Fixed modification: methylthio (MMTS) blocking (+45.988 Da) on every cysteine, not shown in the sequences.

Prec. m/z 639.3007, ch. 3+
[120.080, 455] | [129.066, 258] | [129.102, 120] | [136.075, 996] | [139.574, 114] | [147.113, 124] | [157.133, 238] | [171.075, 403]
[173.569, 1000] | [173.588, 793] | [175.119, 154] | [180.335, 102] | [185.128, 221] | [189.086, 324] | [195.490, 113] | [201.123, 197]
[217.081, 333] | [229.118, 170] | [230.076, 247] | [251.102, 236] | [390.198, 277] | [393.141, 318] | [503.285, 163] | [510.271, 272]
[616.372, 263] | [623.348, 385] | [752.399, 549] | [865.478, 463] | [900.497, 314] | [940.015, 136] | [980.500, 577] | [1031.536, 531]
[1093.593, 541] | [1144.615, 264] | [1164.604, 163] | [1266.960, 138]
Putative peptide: TDYDNYIMFHLINEK
ID confidence: 99%
Modified residues: none
Elemental formula: C87H126N20O27S
Monoisotopic mass: 1914.8822 Da
Mass error: -1.0 ppm
Share of listed intensity explained: 38%
Bond coverage: 8 of 14
Observed mass: 1914.880 Da
Residues whose order the peaks leave open: T1-D2, Y3-Y6, F9-H10, N13-E14
Identified fragments: {"120.08": "F immonium", "129.10": "y1-H2O", "136.08": "Y immonium", "147.11": "y1", "189.09": "a2", "217.08": "b2", "390.20": "y3", "393.14": "YDN internal", "503.29": "y4", "616.37": "y5", "900.50": "y7", "1031.54": "y8", "1144.62": "y9"}

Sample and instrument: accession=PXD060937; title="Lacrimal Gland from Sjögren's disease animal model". The biological source of the sample is Mus musculus. Experimental condition: material: lacrimal gland; strain: BALB/c; health: healthy control; time: 38 weeks of age; extract: urea lysate, S-Trap tryptic digest. Cleaved with trypsin. Run on Orbitrap Fusion ETD, fragmented with HCD.